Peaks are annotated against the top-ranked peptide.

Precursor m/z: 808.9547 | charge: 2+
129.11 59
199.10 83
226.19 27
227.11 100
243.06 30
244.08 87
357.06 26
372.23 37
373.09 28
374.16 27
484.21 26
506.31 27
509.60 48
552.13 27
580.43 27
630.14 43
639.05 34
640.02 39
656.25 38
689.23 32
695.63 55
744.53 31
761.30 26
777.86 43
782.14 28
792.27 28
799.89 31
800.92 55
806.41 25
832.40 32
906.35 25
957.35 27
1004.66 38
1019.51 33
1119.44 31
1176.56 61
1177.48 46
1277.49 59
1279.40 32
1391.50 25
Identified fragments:
- 129.11: y1-H2O
- 199.10: a2
- 226.19: y2-H2O
- 227.11: b2
- 244.08: y2
- 372.23: y3
- 509.60: y8^2
- 761.30: y6
- 799.89: precursor-H2O^2
- 800.92: precursor-NH3^2
- 1119.44: y9
- 1176.56: y10
- 1177.48: y10 13C
- 1277.49: y11
Best hit: LLLTGTEQFNQKPK (confidence 70%); alternatively LLITGTEQFNQKPK (confidence 25%)
Mass alone cannot separate the I and L versions.

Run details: Biological source: Xenopus laevis. Recorded for this sample: material: egg extract; extract: biotinylated H3.3 N-terminal tail peptide pull-down, streptavidin beads. For digestion, trypsin was used. Acquired on Orbitrap Fusion with HCD. Expect fragment mass errors of up to 0.5 m/z.